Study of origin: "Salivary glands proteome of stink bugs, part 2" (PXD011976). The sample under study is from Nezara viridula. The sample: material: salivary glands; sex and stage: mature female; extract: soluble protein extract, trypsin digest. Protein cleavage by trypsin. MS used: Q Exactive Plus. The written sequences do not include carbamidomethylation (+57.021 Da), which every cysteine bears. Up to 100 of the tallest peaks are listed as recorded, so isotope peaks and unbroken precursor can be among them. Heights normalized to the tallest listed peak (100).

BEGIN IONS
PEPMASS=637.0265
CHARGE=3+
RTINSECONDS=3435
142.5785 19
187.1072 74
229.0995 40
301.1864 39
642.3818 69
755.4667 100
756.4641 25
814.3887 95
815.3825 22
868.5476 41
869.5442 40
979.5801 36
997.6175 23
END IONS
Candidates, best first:
#1 DVKNEIDVQLLDLLGPK (0.90)
Mods: none | Elemental formula: C85H145N21O28 | Theoretical neutral mass: 1908.0568 Da | Precursor mass error: +0.5 ppm | Share of listed intensity explained: 83% | Cleavages seen: 5 of 16 | Protein: glutamine--tRNA ligase (NEZAVI_LOCUS9727, A0A9P0HEG5) | Position in protein: 162-178 | Taxon: Nezara viridula | Measured neutral mass: 1908.058 Da | Stretches of unproven order: D1-D7, V8-Q9, D12-L14, G15-K17
Labelled peaks:
755.4667,y7
814.3887,b7
187.1072,a2
642.3818,y6
868.5476,y8
869.5442,y8 iso1
301.1864,y3
979.5801,y9-NH3
756.4641,y7 iso1